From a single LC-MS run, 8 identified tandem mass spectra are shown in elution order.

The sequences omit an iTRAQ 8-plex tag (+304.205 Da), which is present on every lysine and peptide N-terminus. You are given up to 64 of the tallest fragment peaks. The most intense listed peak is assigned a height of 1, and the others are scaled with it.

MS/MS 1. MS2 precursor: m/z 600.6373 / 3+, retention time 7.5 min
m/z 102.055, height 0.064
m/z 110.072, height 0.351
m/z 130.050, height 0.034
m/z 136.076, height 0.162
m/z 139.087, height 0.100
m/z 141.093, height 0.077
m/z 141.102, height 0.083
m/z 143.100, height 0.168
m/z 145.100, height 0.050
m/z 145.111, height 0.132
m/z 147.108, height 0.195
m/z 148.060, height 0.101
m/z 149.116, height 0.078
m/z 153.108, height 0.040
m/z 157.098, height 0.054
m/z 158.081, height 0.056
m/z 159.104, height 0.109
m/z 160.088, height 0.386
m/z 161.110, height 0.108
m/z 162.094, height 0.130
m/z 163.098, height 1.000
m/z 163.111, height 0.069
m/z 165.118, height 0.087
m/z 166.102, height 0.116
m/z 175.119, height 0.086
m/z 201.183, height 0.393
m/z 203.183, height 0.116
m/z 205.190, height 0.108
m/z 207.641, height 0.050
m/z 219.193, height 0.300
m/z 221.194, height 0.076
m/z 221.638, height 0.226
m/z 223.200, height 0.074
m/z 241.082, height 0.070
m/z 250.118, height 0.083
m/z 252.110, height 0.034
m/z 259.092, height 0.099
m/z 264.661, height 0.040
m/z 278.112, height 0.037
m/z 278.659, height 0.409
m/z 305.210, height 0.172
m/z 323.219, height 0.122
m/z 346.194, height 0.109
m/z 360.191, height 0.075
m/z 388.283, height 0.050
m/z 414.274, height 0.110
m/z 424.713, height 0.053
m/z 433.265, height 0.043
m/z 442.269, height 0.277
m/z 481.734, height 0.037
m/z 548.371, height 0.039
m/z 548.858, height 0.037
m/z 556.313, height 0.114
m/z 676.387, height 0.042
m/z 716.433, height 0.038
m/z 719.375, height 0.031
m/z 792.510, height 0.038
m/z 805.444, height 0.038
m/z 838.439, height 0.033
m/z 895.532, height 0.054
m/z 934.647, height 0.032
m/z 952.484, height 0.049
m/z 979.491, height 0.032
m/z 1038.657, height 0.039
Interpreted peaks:
148.060 y1 +E
838.439 y4 +KEE
952.484 y5 +N
442.269 b1 +H
221.638 b1²⁺
556.313 b2 +N
278.659 b2²⁺
719.375 b3 +Y
360.191 b3²⁺
424.713 b4²⁺ +E
481.734 b5²⁺ +N
130.050 y1-H2O
259.092 y2-H2O
414.274 a1
676.387 int ENK
102.055 immonium E
110.072 immonium H
136.076 immonium Y
305.210 tag ion
Likeliest peptide: HNYENKEEE
Chance of being right: 99%

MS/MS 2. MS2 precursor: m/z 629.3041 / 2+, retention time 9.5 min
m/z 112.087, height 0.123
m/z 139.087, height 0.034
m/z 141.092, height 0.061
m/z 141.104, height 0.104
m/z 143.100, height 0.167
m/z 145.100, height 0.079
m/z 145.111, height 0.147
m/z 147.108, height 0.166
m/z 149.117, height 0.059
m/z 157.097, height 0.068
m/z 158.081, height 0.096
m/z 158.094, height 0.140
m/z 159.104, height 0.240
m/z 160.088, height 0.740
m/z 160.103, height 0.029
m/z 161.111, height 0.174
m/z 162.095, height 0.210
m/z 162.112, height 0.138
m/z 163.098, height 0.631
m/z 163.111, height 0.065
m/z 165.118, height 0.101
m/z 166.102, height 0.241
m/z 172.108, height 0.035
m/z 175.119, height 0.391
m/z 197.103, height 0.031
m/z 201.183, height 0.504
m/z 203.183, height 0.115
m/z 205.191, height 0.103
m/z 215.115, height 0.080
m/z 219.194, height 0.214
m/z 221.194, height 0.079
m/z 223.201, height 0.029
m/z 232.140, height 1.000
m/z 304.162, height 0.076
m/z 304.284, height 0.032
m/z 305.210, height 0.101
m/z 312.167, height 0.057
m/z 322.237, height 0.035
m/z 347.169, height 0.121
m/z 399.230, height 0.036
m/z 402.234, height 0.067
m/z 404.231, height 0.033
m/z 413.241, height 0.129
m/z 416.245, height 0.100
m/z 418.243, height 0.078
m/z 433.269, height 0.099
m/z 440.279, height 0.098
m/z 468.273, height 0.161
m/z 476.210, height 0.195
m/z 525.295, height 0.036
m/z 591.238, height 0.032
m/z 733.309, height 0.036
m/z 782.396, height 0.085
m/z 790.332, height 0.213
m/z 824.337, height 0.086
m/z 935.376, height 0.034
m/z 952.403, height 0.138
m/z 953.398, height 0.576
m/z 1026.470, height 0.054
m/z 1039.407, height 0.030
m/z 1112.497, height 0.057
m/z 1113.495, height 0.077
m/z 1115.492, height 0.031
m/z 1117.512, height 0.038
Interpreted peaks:
175.119 y1 +R
232.140 y2 +G
347.169 y3 +D
476.210 y4 +E
591.238 y5 +D
733.309 y7 +AA
790.332 y8 +G
468.273 b1 +Y
525.295 b2 +G
782.396 b5 +AAD
1026.470 b7 +ED
158.094 y1-NH3
215.115 y2-NH3
440.279 a1
112.087 immonium R-NH3
305.210 tag ion
Likeliest peptide: YGAADEDGR
Chance of being right: 99%

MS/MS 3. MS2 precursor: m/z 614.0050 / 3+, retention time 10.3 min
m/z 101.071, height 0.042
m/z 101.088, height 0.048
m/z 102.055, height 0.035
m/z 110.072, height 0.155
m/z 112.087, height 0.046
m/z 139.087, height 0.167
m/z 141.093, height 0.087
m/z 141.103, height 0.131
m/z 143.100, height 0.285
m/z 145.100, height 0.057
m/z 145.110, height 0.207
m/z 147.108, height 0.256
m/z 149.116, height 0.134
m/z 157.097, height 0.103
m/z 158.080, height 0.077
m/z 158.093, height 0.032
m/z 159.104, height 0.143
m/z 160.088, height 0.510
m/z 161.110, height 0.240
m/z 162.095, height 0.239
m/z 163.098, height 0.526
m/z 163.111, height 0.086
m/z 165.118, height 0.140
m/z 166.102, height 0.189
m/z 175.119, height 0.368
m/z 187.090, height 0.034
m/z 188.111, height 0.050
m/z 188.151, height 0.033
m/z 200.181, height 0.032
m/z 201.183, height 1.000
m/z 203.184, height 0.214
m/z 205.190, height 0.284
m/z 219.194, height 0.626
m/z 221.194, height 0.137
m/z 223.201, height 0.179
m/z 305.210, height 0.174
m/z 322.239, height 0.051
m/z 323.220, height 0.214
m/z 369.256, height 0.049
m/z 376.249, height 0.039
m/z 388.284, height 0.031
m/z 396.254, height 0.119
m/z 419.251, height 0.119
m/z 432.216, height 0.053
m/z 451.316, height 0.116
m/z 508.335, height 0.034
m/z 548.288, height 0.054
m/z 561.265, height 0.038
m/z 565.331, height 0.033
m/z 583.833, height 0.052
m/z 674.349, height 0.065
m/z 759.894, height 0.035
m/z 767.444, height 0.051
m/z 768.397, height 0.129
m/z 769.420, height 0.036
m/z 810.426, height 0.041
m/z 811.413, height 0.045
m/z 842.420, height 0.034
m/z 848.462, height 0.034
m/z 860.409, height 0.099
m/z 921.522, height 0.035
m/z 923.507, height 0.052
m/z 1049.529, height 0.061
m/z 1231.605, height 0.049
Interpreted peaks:
175.119 y1 +R
432.216 y3 +QE
561.265 y4 +E
674.349 y5 +I
860.409 y7 +GE
419.251 b1 +N
548.288 b2 +E
583.833 b5²⁺ +KGE
158.093 y1-NH3
101.071 immonium Q
102.055 immonium E
112.087 immonium R-NH3
305.210 tag ion
Likeliest peptide: NEKGEIEQER
Chance of being right: 90%

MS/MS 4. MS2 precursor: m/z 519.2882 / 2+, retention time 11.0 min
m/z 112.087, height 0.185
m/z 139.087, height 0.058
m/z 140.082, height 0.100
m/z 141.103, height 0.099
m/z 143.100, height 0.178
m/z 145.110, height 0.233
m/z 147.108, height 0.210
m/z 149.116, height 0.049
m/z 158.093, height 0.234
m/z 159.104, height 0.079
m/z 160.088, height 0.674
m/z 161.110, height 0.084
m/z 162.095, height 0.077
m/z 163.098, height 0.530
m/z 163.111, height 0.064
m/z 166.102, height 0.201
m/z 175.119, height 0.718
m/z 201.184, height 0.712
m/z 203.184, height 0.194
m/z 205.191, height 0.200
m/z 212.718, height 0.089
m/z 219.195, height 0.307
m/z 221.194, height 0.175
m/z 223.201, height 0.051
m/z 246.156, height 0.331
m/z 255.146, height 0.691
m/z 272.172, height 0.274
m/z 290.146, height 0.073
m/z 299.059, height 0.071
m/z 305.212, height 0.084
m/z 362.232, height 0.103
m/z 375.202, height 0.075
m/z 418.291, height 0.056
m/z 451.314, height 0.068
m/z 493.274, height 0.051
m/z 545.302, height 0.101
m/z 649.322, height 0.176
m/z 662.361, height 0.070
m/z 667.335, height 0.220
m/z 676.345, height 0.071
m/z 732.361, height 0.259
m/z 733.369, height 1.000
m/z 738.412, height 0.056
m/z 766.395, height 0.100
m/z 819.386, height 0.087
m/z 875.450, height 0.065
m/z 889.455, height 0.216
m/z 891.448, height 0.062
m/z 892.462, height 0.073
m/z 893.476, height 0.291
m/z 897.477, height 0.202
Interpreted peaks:
175.119 y1 +R
272.172 y2 +P
545.302 y5 +SSV
676.345 y6 +M
362.232 b1 +G
493.274 b2 +M
667.335 b4 +SS
766.395 b5 +V
158.093 y1-NH3
255.146 y2-NH3
649.322 b4-H2O
738.412 a5
112.087 immonium R-NH3
305.212 tag ion
Likeliest peptide: GMSSVPR
Chance of being right: 98%

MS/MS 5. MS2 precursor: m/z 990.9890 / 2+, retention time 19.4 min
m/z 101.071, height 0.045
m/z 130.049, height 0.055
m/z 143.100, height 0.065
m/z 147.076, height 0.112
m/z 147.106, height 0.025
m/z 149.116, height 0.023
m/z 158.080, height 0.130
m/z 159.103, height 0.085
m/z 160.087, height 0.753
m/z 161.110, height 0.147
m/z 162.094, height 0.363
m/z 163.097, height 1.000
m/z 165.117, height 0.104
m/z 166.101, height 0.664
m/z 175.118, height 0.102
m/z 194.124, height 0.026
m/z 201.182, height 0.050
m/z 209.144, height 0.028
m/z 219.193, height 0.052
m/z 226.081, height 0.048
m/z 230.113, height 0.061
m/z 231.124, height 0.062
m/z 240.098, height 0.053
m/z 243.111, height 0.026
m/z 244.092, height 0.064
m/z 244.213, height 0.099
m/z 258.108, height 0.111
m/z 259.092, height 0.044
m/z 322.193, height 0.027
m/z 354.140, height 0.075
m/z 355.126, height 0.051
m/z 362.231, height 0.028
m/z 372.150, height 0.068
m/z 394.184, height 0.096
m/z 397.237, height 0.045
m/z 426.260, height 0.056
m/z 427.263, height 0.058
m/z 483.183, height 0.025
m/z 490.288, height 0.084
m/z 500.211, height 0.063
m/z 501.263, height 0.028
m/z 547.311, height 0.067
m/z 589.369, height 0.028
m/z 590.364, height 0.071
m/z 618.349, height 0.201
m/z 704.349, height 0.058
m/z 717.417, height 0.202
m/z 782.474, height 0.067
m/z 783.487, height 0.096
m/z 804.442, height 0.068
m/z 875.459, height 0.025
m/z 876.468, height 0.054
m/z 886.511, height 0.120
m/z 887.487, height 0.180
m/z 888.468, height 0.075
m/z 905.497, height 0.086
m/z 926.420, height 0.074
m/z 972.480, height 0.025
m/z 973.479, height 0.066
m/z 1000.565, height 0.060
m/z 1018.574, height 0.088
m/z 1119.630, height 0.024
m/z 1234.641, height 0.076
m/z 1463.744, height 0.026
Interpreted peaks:
147.076 y1 +Q
362.231 b1 +G
490.288 b2 +Q
547.311 b3 +G
618.349 b4 +A
717.417 b5 +V
804.442 b6 +S
905.497 b7 +T
1018.574 b8 +I
1119.630 b9 +T
1234.641 b10 +D
1463.744 b12 +TQ
130.049 y1-NH3
258.108 y2-H2O
259.092 y2-NH3
372.150 y3-H2O
500.211 y4-H2O
887.487 b7-H2O
888.468 b7-NH3
1000.565 b8-H2O
101.071 immonium Q
Likeliest peptide: GQGAVSTITDTQQNEQ
Chance of being right: 99%

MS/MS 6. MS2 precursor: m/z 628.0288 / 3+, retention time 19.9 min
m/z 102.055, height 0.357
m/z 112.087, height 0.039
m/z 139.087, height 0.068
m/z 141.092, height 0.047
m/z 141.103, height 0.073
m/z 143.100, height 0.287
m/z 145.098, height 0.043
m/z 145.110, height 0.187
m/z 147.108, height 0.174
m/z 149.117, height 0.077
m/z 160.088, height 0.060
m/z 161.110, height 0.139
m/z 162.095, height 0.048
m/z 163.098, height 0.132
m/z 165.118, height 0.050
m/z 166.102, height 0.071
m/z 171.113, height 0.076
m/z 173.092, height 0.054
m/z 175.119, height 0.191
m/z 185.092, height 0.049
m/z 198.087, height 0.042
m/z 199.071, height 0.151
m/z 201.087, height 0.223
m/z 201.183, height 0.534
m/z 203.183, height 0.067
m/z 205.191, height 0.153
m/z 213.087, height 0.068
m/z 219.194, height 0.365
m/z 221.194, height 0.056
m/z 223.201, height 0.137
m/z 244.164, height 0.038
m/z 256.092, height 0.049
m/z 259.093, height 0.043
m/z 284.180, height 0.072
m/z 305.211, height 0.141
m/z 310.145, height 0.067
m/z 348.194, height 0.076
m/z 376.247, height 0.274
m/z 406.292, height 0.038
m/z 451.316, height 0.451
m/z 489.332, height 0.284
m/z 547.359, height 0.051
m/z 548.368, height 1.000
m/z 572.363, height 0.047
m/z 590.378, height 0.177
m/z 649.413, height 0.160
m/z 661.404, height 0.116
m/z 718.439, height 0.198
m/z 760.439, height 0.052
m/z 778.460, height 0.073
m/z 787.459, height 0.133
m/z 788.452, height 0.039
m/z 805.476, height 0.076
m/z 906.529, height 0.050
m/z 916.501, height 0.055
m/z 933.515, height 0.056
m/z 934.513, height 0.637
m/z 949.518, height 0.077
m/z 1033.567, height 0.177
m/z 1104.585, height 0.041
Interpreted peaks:
451.316 y1 +K
548.368 y2 +P
649.413 y3 +T
778.460 y4 +E
376.247 b1 +A
489.332 b2 +L
590.378 b3 +T
718.439 b5 +AG
805.476 b6 +S
934.513 b7 +E
1033.567 b8 +V
760.439 y4-H2O
572.363 b3-H2O
787.459 b6-H2O
916.501 b7-H2O
171.113 int VA
173.092 int TA
201.087 int AE
102.055 immonium E
305.211 tag ion
Likeliest peptide: ALTAGSEVAETPK
Chance of being right: 99%

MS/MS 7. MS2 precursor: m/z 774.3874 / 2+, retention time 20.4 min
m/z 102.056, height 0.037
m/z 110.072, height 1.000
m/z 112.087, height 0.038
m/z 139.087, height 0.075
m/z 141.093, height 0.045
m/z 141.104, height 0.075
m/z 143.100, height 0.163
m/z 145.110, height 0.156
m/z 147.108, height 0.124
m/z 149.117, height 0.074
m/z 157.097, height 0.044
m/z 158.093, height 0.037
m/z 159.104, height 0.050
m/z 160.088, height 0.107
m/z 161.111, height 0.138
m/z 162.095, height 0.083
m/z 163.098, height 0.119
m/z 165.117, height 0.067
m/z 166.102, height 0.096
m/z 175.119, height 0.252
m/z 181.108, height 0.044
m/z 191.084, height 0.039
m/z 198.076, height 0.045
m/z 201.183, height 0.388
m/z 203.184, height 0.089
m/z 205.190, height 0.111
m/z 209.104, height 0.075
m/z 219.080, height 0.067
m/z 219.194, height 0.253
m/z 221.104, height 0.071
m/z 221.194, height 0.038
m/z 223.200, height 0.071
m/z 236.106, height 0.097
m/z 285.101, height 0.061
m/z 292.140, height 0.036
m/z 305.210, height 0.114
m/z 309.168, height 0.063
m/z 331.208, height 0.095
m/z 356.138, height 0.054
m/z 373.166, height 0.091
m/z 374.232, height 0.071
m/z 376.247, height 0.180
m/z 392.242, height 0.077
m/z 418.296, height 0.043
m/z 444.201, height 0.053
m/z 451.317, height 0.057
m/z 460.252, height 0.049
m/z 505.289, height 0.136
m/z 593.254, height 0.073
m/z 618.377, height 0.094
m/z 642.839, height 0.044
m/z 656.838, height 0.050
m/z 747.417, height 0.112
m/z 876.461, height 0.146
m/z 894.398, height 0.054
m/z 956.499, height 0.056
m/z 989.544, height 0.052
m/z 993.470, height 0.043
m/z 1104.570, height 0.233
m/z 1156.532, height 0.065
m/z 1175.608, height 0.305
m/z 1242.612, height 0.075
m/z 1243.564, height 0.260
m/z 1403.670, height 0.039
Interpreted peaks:
175.119 y1 +R
331.208 y3 +GV
460.252 y4 +E
894.398 y8
993.470 y9 +V
1156.532 y10 +Y
392.242 b1 +S
158.093 y1-NH3
102.056 immonium E
112.087 immonium R-NH3
305.210 tag ion
Likeliest peptide: SYVSSMEEGVR
Chance of being right: 90%

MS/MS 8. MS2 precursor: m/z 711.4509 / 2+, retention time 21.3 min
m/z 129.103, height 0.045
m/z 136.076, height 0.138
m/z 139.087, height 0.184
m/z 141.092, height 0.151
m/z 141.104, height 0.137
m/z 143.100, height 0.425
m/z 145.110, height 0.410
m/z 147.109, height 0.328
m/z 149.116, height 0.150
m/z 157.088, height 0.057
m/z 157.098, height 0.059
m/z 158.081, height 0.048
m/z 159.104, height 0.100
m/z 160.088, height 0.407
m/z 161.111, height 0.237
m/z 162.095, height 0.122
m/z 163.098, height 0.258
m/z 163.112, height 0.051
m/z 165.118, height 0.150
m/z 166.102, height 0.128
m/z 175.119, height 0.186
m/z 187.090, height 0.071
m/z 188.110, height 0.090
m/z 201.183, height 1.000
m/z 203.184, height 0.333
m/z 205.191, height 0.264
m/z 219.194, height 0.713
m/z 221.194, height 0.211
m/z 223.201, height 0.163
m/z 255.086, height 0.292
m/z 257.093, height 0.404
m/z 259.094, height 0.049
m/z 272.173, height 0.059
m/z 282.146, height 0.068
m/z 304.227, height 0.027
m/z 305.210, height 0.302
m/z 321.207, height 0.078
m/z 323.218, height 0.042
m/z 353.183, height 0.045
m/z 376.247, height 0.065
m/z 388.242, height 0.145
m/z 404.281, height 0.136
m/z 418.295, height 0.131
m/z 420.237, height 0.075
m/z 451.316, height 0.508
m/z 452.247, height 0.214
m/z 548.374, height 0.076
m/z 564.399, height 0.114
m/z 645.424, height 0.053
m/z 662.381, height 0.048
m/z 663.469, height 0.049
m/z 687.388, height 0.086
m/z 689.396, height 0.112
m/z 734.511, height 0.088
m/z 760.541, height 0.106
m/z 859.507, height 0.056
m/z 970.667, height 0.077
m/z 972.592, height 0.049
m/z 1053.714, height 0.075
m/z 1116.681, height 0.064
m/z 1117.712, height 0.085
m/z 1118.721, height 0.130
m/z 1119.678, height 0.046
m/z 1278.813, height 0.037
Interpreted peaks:
451.316 y1 +K
564.399 y2 +I
663.469 y3 +V
970.667 y6 +PLP
452.247 b1 +M(ox)
662.381 b3 +PL
305.210 tag ion
Likeliest peptide: M(ox)PLPVIK
Chance of being right: 90%

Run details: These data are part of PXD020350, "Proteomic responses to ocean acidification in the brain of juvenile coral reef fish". Origin (species): Acanthochromis polyacanthus. Sample conditions: material: whole brain; time: juvenile, 5 weeks old; extract: protein, tryptic peptides, SCX fractionated; mixed channels: control and elevated CO2 (short-term, long-term, inter-generational) for sensitive and tolerant parental phenotypes. The protease here was trypsin. The mass spectrometer was Q Exactive HF.